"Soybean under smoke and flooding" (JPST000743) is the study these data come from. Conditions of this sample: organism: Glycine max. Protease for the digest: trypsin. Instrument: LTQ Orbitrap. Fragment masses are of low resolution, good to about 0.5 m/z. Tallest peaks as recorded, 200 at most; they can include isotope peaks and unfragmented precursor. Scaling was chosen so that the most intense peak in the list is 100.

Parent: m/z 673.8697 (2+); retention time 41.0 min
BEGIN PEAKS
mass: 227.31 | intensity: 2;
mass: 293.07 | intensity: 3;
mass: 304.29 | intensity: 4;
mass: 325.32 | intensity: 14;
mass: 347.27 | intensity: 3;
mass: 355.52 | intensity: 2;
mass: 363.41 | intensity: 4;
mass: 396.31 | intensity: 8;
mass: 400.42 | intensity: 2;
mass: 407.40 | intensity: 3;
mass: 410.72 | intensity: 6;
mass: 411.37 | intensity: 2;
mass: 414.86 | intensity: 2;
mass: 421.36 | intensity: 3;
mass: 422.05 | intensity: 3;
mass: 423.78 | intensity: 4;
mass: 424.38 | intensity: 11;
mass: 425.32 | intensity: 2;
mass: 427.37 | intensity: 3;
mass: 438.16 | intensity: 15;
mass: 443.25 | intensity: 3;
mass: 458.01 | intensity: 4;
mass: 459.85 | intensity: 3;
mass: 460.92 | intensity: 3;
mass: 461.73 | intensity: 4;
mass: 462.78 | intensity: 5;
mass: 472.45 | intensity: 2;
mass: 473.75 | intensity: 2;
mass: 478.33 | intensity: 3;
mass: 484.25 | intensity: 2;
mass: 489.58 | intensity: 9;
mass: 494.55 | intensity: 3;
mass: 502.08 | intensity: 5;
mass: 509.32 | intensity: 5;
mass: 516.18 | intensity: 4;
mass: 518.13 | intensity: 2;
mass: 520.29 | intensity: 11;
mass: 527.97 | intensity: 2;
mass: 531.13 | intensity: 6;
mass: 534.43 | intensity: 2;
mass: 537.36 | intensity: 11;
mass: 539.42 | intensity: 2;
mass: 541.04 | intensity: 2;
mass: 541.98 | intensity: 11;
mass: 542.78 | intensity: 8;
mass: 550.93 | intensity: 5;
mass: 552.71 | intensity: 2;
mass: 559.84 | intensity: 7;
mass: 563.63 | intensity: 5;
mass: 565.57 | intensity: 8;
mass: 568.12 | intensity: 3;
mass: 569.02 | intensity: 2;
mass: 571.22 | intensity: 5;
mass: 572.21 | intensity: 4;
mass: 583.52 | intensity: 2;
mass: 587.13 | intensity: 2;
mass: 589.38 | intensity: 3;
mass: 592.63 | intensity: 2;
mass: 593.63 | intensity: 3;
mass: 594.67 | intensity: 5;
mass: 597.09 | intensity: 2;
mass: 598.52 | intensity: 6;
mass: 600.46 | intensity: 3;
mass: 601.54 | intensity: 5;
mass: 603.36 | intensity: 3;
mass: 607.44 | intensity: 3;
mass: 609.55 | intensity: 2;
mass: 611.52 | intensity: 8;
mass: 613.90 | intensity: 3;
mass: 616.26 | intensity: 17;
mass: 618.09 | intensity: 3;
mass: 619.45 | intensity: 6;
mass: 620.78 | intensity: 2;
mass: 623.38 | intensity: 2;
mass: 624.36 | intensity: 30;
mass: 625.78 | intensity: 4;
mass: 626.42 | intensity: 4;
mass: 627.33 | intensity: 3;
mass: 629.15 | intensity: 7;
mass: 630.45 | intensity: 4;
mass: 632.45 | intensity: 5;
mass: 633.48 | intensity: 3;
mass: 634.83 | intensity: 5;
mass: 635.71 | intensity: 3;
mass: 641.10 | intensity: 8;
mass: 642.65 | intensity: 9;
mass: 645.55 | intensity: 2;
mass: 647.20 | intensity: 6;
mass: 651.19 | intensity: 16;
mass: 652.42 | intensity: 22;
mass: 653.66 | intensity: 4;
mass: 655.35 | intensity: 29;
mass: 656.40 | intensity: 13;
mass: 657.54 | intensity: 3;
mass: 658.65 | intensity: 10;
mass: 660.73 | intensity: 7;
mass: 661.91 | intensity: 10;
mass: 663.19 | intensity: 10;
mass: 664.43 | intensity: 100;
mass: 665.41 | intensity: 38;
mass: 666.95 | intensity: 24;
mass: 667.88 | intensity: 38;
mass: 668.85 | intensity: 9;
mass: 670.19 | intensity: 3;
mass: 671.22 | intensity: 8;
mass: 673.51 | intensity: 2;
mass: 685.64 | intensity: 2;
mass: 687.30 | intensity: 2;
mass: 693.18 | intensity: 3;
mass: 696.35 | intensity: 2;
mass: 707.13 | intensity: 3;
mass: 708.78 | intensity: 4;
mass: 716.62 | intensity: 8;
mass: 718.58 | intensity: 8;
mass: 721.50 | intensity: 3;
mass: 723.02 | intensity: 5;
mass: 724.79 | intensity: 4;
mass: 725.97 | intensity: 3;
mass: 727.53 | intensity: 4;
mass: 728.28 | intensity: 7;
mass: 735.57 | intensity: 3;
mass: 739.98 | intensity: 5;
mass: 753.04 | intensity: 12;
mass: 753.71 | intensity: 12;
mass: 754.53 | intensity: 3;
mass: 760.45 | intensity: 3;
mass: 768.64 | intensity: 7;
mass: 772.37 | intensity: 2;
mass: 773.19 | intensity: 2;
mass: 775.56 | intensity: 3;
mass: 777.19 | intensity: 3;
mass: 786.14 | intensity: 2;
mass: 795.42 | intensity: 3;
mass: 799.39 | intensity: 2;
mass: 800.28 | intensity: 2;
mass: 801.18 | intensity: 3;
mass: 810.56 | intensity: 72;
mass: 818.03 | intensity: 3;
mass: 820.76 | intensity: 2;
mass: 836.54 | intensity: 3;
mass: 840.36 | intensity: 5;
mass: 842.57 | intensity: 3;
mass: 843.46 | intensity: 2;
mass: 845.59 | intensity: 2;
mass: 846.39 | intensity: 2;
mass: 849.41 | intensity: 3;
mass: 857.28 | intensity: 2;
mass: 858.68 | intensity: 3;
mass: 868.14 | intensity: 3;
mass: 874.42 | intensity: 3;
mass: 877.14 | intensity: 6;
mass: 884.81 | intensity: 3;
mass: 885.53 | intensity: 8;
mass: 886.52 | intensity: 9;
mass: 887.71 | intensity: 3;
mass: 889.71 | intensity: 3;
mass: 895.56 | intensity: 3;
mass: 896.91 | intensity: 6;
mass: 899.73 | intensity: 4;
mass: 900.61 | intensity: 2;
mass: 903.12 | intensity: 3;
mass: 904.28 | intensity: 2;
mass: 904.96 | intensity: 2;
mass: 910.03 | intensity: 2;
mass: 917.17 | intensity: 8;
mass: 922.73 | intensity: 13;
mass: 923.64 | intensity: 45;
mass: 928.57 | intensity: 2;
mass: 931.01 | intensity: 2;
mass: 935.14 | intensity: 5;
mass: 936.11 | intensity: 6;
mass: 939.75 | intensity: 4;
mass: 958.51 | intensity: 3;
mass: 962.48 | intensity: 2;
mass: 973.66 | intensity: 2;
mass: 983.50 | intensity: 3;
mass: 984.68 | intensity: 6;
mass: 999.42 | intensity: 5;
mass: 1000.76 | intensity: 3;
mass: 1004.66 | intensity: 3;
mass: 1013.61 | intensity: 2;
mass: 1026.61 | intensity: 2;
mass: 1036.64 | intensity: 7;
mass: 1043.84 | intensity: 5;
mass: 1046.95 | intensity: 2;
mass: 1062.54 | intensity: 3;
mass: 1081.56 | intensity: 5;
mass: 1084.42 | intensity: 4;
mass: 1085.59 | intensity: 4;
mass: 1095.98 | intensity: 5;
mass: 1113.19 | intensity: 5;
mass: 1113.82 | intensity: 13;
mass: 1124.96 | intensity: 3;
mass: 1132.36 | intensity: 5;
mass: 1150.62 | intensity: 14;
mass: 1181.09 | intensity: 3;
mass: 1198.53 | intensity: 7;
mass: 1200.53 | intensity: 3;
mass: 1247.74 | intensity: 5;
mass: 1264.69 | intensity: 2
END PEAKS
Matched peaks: 424.38 is b(4), 425.32 is b(4) M+1, 520.29 is b(5)-NH3, 537.36 is b(5), 624.36 is y(12)++, 664.43 is precursor-H2O++, 753.71 is y(7), 754.53 is y(7) M+1, 810.56 is y(8), 885.53 is b(9), 923.64 is y(9), 1036.64 is y(10), 1113.82 is b(11), 1150.62 is y(11), 1247.74 is y(12)
Top hit: VPNLIGGSFLDSK
P(correct): 99%
PTMs: none
Molecular formula: C61H99N15O19
Precursor mass error: +0.5 ppm
Share of listed intensity explained: 27%
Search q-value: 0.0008
Observed mass: 1345.725 Da